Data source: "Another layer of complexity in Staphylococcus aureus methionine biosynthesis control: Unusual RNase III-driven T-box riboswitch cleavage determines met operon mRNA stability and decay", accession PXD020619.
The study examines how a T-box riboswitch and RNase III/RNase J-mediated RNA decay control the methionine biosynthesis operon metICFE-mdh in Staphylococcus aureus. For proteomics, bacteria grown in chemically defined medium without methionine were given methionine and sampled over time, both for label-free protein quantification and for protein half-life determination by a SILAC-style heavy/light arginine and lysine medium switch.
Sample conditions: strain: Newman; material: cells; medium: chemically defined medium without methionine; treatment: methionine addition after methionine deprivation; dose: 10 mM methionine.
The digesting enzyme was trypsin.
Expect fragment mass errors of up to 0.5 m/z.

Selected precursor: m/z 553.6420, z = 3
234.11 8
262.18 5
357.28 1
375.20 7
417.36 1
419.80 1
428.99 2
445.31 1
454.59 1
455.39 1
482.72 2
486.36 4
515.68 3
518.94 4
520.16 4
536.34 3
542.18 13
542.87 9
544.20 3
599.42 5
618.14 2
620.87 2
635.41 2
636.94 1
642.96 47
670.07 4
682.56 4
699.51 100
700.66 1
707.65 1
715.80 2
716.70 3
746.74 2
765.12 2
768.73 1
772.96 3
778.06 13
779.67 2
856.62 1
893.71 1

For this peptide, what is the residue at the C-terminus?
It is lysine (K).

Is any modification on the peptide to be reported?
Negative.

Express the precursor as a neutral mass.
With 1.00728 as the proton mass, (m/z − 1.00728) × 3 = 1657.904 Da.

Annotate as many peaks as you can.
{"y9++": 486.36, "y10++": 542.87, "y11++": 599.42, "y12++": 642.96, "y13++": 699.51, "y14++": 772.96, "b2": 262.18, "b3": 375.20, "a2": 234.11}

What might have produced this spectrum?
NFISLLDEPNVAAKK
P(correct): 0.99

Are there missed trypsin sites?
Yes: after K14 (1 in all).